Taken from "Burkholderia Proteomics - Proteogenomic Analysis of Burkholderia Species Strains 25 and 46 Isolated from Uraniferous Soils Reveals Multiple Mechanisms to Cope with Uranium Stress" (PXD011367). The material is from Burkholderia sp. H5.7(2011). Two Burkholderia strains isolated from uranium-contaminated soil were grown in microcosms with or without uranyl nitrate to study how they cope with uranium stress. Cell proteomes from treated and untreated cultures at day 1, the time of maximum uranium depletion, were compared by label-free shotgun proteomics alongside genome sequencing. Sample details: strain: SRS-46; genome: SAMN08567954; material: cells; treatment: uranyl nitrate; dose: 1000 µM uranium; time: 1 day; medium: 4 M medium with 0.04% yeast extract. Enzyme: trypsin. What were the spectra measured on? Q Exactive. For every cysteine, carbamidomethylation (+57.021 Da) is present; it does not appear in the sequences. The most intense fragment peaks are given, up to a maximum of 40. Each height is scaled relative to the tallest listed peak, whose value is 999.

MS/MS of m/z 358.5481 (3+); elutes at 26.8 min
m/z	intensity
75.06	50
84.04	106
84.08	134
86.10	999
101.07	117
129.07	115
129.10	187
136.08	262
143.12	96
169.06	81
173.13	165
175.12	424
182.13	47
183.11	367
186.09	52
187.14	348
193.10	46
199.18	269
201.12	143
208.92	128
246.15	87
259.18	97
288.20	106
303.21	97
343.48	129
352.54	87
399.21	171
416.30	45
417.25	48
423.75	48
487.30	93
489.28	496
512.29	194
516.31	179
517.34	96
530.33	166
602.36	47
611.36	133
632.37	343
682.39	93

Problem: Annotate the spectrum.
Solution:
175.12: y1
303.21: y2
416.30: y3
517.34: y4
259.18: y4^2
632.37: y5
423.75: y7^2
101.07: a1
352.54: prec-H2O^3
84.04: Q-NH3 immonium
84.08: K-NH3 immonium
86.10: L/I immonium

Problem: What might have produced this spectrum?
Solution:
1. QVTIDTIKR: 99%
Probably co-isolated: AGYTAVISHR, 3+, precursor 358.86. Ions: b2 129.07, y3 399.21, y4 512.29, y5 611.36, y6 682.39